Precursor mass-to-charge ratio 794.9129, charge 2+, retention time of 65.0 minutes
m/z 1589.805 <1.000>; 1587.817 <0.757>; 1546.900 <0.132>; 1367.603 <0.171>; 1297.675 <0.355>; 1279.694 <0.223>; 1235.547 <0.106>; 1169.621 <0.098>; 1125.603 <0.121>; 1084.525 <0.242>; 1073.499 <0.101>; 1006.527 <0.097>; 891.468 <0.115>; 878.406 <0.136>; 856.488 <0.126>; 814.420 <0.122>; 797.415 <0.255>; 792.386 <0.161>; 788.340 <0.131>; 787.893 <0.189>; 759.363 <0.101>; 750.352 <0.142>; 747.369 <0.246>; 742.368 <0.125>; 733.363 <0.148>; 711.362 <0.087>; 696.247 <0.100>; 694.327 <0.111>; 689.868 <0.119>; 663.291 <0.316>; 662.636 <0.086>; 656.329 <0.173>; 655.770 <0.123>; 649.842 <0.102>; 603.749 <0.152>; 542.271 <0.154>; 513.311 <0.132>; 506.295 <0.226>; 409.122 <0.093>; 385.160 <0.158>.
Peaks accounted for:
506.295: b4
856.488: b8
1169.621: b11 +DPT
1297.675: b12 +Q
689.868: b13-H2O(2+)
Possible sequences:
1. KYTLPPGVDPTQVSS, 0.60
2. something unlisted, 0.40
Observed mass: 1587.811 Da

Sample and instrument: The sample is from Homo sapiens. Experimental condition: material: esophageal biopsy. Proteolysis: trypsin. Recorded on timsTOF Pro 2.